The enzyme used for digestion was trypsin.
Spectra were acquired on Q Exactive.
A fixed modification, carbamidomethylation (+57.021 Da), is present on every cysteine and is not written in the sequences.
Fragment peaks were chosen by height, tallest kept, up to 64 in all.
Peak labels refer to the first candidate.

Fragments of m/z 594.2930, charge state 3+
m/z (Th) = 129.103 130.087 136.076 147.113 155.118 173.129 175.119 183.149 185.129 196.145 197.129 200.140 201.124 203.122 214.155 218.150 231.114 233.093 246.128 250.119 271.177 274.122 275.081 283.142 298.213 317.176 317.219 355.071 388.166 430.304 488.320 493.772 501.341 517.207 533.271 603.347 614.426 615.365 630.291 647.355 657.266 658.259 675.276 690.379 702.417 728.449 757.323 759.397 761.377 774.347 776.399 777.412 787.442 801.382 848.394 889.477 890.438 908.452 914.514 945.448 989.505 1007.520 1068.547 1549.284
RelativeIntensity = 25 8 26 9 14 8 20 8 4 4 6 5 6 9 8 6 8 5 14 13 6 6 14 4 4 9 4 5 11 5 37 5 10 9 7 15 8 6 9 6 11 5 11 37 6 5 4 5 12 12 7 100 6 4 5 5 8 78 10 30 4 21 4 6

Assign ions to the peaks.
* 175.119 = y(1) +R
* 488.320 = y(4) +SII
* 603.347 = y(5) +D
* 690.379 = y(6) +S
* 777.412 = y(7) +S
* 908.452 = y(8) +M
* 1007.520 = y(9) +V
* 275.081 = b(2) +NC
* 388.166 = b(3) +I
* 517.207 = b(4) +E
* 675.276 = b(6) +SA
* 774.347 = b(7) +V
* 271.177 = y(2)-NH3
* 759.397 = y(7)-H2O
* 890.438 = y(8)-H2O
* 989.505 = y(9)-H2O
* 657.266 = b(6)-H2O
* 757.323 = b(7)-NH3
* 173.129 = internal-SI-CO
* 201.124 = internal-SI
* 246.128 = internal-CI-CO
* 274.122 = internal-CI

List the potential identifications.
NCIESAVVMSSDSIIR (near certain)

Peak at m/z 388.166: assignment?
The ion at m/z 388.166 is b(3), corresponding to the first 3 residues (NCI), charge 1+.